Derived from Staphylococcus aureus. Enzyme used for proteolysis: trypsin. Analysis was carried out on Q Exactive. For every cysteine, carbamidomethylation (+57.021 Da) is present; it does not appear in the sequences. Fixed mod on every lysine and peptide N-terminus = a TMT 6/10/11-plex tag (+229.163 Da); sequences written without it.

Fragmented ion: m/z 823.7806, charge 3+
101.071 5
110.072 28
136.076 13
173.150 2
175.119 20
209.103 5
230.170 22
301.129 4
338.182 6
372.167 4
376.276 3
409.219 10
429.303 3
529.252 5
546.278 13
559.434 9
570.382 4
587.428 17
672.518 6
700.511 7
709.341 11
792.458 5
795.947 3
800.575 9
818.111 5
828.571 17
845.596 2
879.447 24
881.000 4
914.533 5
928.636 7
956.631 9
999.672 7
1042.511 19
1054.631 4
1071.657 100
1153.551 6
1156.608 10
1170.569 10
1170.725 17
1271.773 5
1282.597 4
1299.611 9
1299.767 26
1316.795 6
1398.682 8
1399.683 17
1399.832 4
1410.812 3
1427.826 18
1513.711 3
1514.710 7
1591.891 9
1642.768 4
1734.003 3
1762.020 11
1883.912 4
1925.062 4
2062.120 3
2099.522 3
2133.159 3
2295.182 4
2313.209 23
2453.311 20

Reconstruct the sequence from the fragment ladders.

From precursor m/z 823.7806 and charge 3+, the neutral mass comes to 2468.320 Da.

With water plus a proton (19.018) as the starting point, the y ladder from the C-terminus reads:
y1 175.119: +156.101 = R
y2 338.182: +163.063 = Y
y3 409.219: +71.037 = A
y4 546.278: +137.059 = H
y5 709.341: +163.063 = Y
y7 879.447: +170.106 = a gap that fits A + V, or G + L/I (order open)
y8 1042.511: +163.064 = Y
y9 1170.569: +128.058 = Q
y10 1299.611: +129.042 = E
y11 1398.682: +99.071 = V
y12 1513.711: +115.029 = D
Remainder from the last y ion to MH+: 955.62 = a gap, not read here

b series, N-terminal residue first, counted from a proton (1.007):
b1 587.428: +586.421 = K(+229.16) with the terminal +229.16
b2 700.511: +113.083 = L/I
b3 828.571: +128.060 = Q
b4 956.631: +128.060 = Q
b5 1071.657: +115.026 = D
b6 1170.725: +99.068 = V
b7 1299.767: +129.042 = E
b8 1427.826: +128.059 = Q

Partial sequence: KLQQDVEQY{170.106}YHAYR. Leu and Ile weigh the same, so both are written L.

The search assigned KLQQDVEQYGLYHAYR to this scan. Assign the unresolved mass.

170.106 Da is GL, whose residues add up to 170.106.
Whole peptide: calculated 2468.322 Da, measured 2468.320.

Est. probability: 99%
Peak labels: 175.12 -> y1 | 338.18 -> y2 | 409.22 -> y3 | 546.28 -> y4 | 709.34 -> y5 | 879.45 -> y7 | 1042.51 -> y8 | 1170.57 -> y9 | 1299.61 -> y10 | 1398.68 -> y11 | 1513.71 -> y12 | 587.43 -> b1 | 700.51 -> b2 | 828.57 -> b3 | 956.63 -> b4 | 1071.66 -> b5 | 1170.73 -> b6 | 1299.77 -> b7 | 1427.83 -> b8 | 795.95 -> b9++ | 881.00 -> b11++ | 529.25 -> y4-NH3 | 1153.55 -> y9-NH3 | 1054.63 -> b5-NH3 | 1410.81 -> b8-NH3 | 559.43 -> a1 | 672.52 -> a2 | 800.58 -> a3 | 928.64 -> a4 | 1271.77 -> a7 | 1399.83 -> a8 | 818.11 -> precursor-NH3+++ | 209.10 -> HA internal | 301.13 -> YH internal | 372.17 -> YHA internal | 101.07 -> Q immonium | 110.07 -> H immonium | 136.08 -> Y immonium | 230.17 -> cleaved tag